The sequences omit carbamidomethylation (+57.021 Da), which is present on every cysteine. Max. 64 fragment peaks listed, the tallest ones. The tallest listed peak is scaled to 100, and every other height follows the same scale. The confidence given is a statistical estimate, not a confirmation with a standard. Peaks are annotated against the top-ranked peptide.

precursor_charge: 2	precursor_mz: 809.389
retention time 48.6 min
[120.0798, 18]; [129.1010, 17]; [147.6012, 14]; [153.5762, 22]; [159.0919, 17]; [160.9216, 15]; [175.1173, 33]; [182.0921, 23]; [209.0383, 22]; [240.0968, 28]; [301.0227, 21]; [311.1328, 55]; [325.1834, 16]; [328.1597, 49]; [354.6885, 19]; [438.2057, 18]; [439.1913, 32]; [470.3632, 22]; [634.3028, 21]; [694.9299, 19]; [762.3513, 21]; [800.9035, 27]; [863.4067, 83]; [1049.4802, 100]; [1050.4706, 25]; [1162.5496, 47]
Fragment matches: y1 = 175.1173; y5 = 634.3028; y6 = 762.3513; y7 = 863.4067; y8 = 1049.4802; y9 = 1162.5496; b3 = 328.1597; b2-18 = 182.0921; b3-17 = 311.1328; b4-18 = 438.2057; b4-17 = 439.1913; imm W = 159.0919
Rank 1: QAQQLWTQCAEVR (confidence 99%)
Theoretical neutral mass: 1616.7729 Da | Share of listed intensity explained: 64% | Bond coverage: 7 of 12 | Protein's organism: Nitrospira moscoviensis | Measured neutral mass: 1616.763 Da | Residues whose order the peaks leave open: Q1-Q3, C9-V12

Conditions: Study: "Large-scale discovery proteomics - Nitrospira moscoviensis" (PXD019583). Sample from Nitrospira moscoviensis. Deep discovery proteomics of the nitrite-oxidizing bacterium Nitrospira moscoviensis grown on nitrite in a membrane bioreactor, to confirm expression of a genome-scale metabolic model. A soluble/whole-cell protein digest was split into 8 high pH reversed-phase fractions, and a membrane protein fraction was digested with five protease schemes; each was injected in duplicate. The sample: run type: fraction series; strain: M-1; genome: NZ_CP011801.1; material: cells; medium: NOB mineral salts medium with nitrite; setting: membrane bioreactor, steady state; extract: soluble protein fraction, high pH reversed-phase fractionated; fraction: high pH fraction 8. Proteins were cut into peptides with trypsin. Instrument | Q Exactive.